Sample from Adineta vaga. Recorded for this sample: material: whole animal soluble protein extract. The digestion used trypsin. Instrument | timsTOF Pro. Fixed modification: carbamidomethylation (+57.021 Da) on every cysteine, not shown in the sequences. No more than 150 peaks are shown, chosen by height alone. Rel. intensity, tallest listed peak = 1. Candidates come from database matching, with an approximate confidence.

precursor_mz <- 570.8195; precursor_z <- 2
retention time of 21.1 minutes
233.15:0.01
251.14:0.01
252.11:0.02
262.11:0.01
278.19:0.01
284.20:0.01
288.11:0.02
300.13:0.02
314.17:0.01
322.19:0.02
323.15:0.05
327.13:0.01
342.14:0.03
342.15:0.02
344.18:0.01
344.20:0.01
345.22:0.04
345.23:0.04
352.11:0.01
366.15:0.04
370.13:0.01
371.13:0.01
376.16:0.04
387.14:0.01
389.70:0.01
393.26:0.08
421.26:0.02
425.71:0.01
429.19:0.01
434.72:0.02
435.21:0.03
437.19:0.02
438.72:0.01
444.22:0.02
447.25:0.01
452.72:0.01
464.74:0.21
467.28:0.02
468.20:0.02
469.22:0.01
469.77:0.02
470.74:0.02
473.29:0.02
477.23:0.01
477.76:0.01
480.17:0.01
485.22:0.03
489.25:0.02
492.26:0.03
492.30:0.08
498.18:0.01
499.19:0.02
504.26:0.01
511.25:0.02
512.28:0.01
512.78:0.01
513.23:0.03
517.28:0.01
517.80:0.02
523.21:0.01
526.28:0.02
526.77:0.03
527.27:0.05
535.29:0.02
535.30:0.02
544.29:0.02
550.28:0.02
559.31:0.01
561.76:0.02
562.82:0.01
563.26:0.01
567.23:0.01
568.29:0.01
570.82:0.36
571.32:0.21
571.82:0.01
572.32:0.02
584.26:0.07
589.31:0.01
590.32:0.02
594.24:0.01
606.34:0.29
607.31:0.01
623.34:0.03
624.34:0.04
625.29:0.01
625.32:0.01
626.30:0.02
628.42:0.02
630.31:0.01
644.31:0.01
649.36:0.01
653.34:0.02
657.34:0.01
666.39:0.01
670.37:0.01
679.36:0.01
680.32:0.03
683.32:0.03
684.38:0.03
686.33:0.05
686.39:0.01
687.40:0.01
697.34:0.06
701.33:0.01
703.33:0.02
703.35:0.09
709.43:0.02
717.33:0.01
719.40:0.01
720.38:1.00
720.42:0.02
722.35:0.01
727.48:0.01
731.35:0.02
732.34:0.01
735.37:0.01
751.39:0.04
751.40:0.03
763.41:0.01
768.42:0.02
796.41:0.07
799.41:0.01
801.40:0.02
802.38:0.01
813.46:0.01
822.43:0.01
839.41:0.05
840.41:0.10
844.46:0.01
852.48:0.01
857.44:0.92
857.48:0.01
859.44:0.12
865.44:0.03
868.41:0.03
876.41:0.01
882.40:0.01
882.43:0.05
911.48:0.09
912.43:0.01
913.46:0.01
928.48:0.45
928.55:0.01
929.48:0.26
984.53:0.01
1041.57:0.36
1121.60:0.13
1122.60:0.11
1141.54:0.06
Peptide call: VLAHNNFIGR
Probability correct: 99%
Lower-ranked matches: nothing close
Elemental formula: C51H81N17O13; Theoretical neutral mass: 1139.6200 Da; Error: +3.9 ppm; Explained intensity: 64%; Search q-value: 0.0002; Neutral mass: 1139.624 Da; Stretches of unproven order: I8-R10
Annotation: 284.20 is b3, 322.19 is LAH internal, 323.15 is AHN internal, 345.22 is y3, 366.15 is HNN internal, 389.70 is b7-H2O++, 393.26 is a4, 421.26 is b4, 464.74 is y8++, 489.25 is NNFI internal, 492.30 is y4, 513.23 is HNNF internal, 517.28 is b5-H2O, 535.30 is b5, 570.82 is parent++, 571.32 is parent++ 13C, 571.82 is parent++ 13C2, 589.31 is y5-NH3, 606.34 is y5, 703.35 is y6-NH3, 720.38 is y6, 768.42 is a7, 796.41 is b7, 840.41 is y7-NH3, 857.44 is y7, 928.48 is y8, 929.48 is y8 13C, 1041.57 is y9